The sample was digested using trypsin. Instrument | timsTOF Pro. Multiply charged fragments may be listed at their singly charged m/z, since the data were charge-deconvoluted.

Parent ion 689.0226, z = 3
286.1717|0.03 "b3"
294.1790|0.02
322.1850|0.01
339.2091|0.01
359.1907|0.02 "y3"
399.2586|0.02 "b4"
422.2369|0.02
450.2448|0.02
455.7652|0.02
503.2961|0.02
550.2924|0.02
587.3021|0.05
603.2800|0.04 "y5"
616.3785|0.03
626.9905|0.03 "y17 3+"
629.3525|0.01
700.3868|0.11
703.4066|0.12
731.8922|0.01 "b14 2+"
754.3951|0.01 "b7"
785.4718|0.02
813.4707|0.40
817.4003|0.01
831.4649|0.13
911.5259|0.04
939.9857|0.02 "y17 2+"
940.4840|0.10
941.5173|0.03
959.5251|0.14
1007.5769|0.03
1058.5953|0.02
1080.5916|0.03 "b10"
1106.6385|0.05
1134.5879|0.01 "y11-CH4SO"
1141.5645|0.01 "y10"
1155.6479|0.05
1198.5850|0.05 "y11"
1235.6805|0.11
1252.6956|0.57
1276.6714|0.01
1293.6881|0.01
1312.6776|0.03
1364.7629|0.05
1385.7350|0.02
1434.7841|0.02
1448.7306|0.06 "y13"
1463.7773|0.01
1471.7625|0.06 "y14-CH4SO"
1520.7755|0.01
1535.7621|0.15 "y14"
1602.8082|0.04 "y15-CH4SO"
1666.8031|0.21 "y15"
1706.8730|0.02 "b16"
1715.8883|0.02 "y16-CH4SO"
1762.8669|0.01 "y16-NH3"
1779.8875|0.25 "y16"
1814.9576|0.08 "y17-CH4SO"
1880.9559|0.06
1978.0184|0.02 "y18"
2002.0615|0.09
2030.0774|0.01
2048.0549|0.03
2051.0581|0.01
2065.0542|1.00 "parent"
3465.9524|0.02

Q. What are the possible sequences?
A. SVVLMSHLGRPDGIPM(ox)PDK - almost certain, 99%